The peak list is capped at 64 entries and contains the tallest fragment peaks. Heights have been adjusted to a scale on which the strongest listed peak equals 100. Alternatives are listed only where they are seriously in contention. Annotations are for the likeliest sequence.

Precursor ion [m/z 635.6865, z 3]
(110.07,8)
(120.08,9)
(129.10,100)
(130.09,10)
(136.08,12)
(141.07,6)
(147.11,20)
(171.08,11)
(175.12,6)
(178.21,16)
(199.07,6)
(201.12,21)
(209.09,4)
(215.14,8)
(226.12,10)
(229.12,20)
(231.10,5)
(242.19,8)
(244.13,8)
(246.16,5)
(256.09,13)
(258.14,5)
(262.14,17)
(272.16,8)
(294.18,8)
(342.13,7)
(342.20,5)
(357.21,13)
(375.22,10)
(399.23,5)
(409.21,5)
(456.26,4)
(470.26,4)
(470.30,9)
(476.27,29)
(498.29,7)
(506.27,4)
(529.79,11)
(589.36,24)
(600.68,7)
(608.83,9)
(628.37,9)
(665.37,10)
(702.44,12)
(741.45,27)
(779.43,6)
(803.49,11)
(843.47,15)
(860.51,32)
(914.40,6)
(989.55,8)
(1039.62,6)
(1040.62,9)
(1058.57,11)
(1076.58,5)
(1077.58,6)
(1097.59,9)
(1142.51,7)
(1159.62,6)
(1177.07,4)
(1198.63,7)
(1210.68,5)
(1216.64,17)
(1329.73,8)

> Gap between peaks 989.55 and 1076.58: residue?
Peak-to-peak difference 87.03; matches serine (S), residue mass 87.03.

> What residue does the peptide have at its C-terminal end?
That is lysine (K).

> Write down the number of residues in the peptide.
It has 17 residues.

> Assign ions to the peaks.
y1-H2O at 129.10, y1-NH3 at 130.09, y1 at 147.11, y2-H2O at 244.13, y2 at 262.14, internal GTI at 272.16, internal DIL at 342.20, y3-H2O at 357.21, y3 at 375.22, b3 at 399.23, internal KDIL at 470.30, y4 at 476.27, y10-H2O 2+ at 529.79, y5 at 589.36, y6 at 702.44, y7 at 803.49, y8 at 860.51, y9 at 989.55, y10-H2O at 1058.57, y10 at 1076.58, y10 isotope at 1077.58, y11-CH4SO at 1159.62, y12-CH4SO at 1216.64, y13-CH4SO at 1329.73

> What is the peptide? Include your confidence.
[Acetyl]-IKDILGM[Oxidation]SEGTIITLDK
Posterior probability: 90%

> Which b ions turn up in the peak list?
b3.

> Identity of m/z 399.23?
The ion b3 accounts for m/z 399.23: the first 3 residues (IKD), charge 1+.